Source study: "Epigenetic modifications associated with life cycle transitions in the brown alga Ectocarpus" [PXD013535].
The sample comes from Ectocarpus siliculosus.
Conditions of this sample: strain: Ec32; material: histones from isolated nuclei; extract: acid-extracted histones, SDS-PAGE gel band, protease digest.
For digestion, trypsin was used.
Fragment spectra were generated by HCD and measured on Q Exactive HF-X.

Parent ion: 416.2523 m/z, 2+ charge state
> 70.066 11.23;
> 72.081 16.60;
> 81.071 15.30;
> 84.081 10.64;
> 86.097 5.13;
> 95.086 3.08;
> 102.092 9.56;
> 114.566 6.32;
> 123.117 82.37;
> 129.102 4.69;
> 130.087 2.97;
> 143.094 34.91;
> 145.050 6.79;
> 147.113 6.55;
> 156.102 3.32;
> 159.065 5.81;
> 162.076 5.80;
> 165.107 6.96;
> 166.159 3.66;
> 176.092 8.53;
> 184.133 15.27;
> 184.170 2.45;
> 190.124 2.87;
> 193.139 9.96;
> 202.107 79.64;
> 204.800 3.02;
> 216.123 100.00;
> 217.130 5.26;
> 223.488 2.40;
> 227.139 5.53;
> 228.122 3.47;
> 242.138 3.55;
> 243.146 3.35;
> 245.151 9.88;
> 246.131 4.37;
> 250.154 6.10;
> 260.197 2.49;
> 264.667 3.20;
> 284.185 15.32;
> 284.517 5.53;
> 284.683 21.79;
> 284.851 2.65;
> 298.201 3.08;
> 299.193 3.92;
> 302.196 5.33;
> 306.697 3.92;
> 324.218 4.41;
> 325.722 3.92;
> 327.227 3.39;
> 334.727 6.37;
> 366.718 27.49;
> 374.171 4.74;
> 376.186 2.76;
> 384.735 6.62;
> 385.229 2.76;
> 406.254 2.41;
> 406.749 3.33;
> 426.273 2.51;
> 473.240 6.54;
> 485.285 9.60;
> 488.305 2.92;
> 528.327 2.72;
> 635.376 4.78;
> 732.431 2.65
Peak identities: y1 +K (147.113) | y2 +I (260.197) | y4 +EV (488.305) | y5 +F (635.376) | y6 +P (732.431) | y6^2 (366.718) | b4 (473.240) | y1-18 (129.102) | y1-17 (130.087) | imm P (70.066) | imm V (72.081) | imm K-17 (84.081) | imm L/I (86.097)
Peptide: VPFEVIK (90%)
Formula: C41H66N8O10
Calculated monoisotopic mass: 830.4902 Da
Precursor mass error: -0.2 ppm
Backbone bonds with an ion: 6 of 6
Protein match: Mitochondrial phosphate carrier protein (Esi_0000_0547, D8LBM7)
Protein's organism: Ectocarpus siliculosus
Observed mass: 830.490 Da